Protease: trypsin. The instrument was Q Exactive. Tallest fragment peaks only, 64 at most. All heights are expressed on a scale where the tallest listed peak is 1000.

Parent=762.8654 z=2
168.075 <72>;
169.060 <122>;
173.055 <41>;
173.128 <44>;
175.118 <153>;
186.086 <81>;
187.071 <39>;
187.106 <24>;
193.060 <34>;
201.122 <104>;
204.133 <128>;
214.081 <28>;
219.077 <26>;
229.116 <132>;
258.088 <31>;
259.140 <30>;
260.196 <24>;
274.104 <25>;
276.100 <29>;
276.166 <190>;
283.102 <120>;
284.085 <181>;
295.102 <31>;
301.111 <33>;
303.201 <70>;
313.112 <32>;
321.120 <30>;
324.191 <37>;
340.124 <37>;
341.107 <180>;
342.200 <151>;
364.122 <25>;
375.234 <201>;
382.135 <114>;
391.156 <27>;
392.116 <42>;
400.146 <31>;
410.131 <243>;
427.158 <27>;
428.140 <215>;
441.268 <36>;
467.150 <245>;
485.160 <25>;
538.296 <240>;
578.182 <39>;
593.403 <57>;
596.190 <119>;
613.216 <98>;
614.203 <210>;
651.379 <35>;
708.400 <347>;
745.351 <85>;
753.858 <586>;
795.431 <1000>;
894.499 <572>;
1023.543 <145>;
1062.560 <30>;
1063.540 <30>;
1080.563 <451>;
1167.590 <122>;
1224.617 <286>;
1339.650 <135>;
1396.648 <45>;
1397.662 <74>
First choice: QGDGTGE(+14.02)ASGLYVTR (prob. 85%)
Calculated mass: 1523.7216 Da | Explained intensity: 53% | Backbone bonds with an ion: 10 of 14 | Precursor neutral mass: 1523.716 Da
What each peak is:
795.431	y7
753.858	p-H2O^2
708.400	y6
1224.617	y12
538.296	y4
375.234	y3
276.166	y2
284.085	b3-NH3
341.107	b4-NH3
175.118	y1
1339.650	y13
1167.590	y11
169.060	b2-NH3
283.102	b3-H2O
201.122	int VT
186.086	b2
168.075	b2-H2O
173.128	int VT-CO
173.055	int GD
340.124	b4-H2O
651.379	y5
301.111	b3
259.140	y2-NH3
274.104	int DGT